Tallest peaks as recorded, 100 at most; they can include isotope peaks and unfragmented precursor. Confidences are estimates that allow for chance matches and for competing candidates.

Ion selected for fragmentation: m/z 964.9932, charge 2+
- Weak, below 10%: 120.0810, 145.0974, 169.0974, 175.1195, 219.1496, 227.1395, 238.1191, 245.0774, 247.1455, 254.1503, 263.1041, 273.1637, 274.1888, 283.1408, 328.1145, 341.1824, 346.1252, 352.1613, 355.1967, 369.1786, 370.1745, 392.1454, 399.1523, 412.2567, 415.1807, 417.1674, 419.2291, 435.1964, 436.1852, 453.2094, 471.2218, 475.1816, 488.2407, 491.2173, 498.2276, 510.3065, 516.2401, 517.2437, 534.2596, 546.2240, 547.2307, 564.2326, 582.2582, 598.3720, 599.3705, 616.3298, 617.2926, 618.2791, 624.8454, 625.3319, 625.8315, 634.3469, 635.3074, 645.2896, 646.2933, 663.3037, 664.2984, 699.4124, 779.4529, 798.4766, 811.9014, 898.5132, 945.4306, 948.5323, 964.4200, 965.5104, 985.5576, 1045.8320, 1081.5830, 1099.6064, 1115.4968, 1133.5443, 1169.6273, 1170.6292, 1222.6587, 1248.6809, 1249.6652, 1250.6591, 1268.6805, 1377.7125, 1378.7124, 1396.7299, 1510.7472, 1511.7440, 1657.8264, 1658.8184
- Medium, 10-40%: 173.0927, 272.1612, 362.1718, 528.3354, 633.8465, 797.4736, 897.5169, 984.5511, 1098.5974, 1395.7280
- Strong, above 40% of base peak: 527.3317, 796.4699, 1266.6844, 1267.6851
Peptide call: TAVFDEPANSTPTAPGVVR, 99%
Calculated mass: 1927.9640 Da | Precursor error: +4.1 ppm | From protein: Serine/threonine-protein phosphatase 6 regulatory subunit 2 (PPP6R2, O75170) | Position in protein: 714-732 | Measured neutral mass: 1927.972 Da
Fragment matches:
175.1195 y1
274.1888 y2
527.3317 y5
598.3720 y6
699.4124 y7
796.4699 y8
897.5169 y9
984.5511 y10
1098.5974 y11
1169.6273 y12
1266.6844 y13
633.8465 y13(2+)
1395.7280 y14
1510.7472 y15
1657.8264 y16
173.0927 b2
272.1612 b3
419.2291 b4
534.2596 b5
663.3037 b6
945.4306 b9
510.3065 y5-NH3
1248.6809 y13-H2O
1249.6652 y13-NH3
624.8454 y13-H2O(2+)
625.3319 y13-NH3(2+)
1377.7125 y14-H2O
254.1503 b3-H2O
645.2896 b6-H2O
1115.4968 b11-H2O
145.0974 a2
635.3074 a6
169.0974 internal PA
219.1496 internal VF-CO
245.0774 internal DE
247.1455 internal VF
263.1041 internal FD
283.1408 internal PAN
362.1718 internal VFD
370.1745 internal PANS
392.1454 internal FDE
471.2218 internal PANST
491.2173 internal VFDE
120.0810 imm(F)
273.1637 b3 M+1
528.3354 y5 M+1
599.3705 y6 M+1
625.8315 y13-NH3(2+) M+1
634.3469 y13(2+) M+1
646.2933 b6-H2O M+1
797.4736 y8 M+1
798.4766 y8 M+2
898.5132 y9 M+1
985.5576 y10 M+1
1099.6064 y11 M+1
1170.6292 y12 M+1
1250.6591 y13-NH3 M+1
1267.6851 y13 M+1
1268.6805 y13 M+2
1378.7124 y14-H2O M+1
1396.7299 y14 M+1
1511.7440 y15 M+1
1658.8184 y16 M+1

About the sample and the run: In terms of species, the sample is from Homo sapiens. MS/MS fragmentation: HCD.